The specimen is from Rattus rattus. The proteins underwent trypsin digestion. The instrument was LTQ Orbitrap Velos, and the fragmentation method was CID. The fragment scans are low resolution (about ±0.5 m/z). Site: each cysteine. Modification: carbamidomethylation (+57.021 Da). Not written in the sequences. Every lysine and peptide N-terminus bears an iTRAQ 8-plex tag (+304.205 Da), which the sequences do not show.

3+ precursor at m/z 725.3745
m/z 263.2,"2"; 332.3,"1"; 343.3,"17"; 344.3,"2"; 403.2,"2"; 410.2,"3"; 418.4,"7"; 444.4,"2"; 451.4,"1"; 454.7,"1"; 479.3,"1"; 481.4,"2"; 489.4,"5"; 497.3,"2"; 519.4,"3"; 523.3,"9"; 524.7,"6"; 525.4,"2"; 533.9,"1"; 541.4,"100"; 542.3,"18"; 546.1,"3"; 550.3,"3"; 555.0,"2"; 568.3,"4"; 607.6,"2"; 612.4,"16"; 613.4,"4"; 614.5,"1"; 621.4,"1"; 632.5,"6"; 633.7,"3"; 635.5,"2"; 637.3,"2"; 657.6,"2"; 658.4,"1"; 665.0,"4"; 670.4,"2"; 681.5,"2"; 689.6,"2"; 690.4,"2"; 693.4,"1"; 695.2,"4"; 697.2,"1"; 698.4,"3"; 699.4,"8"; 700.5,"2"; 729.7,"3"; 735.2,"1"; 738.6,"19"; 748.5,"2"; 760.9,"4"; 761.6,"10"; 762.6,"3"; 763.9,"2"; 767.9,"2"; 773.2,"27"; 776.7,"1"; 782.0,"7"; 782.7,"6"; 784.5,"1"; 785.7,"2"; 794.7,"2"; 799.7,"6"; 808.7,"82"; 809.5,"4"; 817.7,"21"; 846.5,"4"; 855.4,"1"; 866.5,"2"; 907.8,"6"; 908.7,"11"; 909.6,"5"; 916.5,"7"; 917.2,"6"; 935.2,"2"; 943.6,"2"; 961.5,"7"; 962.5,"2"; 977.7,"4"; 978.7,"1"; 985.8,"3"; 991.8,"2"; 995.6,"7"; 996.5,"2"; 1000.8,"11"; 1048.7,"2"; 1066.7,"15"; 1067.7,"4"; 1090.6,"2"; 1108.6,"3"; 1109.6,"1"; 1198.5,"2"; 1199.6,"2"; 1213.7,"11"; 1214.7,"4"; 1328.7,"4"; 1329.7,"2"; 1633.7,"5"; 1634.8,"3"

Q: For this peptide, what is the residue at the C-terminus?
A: R, that is, arginine.

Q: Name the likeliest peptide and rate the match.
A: LTLEFSAFDM(ox)SAPTPAR [99%]

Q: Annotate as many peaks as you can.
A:
y3 343.3
y5 541.4
y6 612.4
y7 699.4
y8 846.5
y9 961.5
y10 1108.6
y10++ 555.0
b1 418.4
b2 519.4
b3 632.5
b4 761.6
b5 908.7
b6 995.6
b7 1066.7
b8 1213.7
b9 1328.7
b9++ 665.0
b10++ 738.6
b11++ 782.0
b12 1633.7
b12++ 817.7
b14++ 916.5
b16++ 1000.8
y5-H2O 523.3
y13-H2O++ 698.4
b7-H2O 1048.7
b11-H2O++ 773.2
b12-H2O++ 808.7
y5 isotope 542.3
y6 isotope 613.4
y7 isotope 700.5
b4 isotope 762.6
b5 isotope 909.6
y9 isotope 962.5
b6 isotope 996.5
b7 isotope 1067.7
y10 isotope 1109.6
b8 isotope 1214.7
b9 isotope 1329.7
b12 isotope 1634.8

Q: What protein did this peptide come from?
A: Ubiquitin-like modifier-activating enzyme ATG7 (Atg7, Q641Y5, Rattus norvegicus), residues 59 to 75.